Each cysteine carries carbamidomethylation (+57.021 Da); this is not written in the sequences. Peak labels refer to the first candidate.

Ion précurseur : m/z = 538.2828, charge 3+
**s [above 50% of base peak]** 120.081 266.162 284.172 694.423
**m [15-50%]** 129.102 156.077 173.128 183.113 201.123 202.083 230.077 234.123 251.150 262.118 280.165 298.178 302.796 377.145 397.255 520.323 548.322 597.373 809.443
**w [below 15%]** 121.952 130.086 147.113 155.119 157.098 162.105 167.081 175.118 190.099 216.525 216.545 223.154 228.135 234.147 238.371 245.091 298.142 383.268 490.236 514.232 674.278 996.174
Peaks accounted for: 120.081 is imm F; 694.423 is y6; 284.172 is y2; 266.162 is y2-H2O; 251.150 is internal LH; 234.123 is internal NF-CO; 548.322 is internal PSLLH; 298.178 is internal PSL; 129.102 is y1-H2O; 202.083 is internal SN; 397.255 is y3; 173.128 is a2; 597.373 is y5; 377.145 is internal NFD; 809.443 is y7; 280.165 is internal PSL-H2O; 201.123 is b2; 230.077 is internal DN; 183.113 is b2-H2O; 262.118 is internal NF; 147.113 is y1; 298.142 is b3-NH3; 674.278 is b6-NH3; 223.154 is internal LH-CO; 228.135 is internal NL; 130.086 is y1-NH3
Sequence: LSNFDNLDPSLLHK [99%]
Monoisotopic mass: 1611.8257 Da | Mass error: +0.6 ppm | Share of listed intensity explained: 76% | Bonds covered: 7 of 13 | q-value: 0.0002 | Source protein: Putrescine-binding periplasmic protein (potD, B4EYH9) | Residues: 103-116

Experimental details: Species listed for the study: Candida albicans and Proteus mirabilis HI4320. Conditions of this sample: strain: HI4320; medium: KBM cell culture medium; treatment: none (unconditioned medium); time: 5 h. Protease for the digest: trypsin. Spectra were acquired on Q Exactive HF.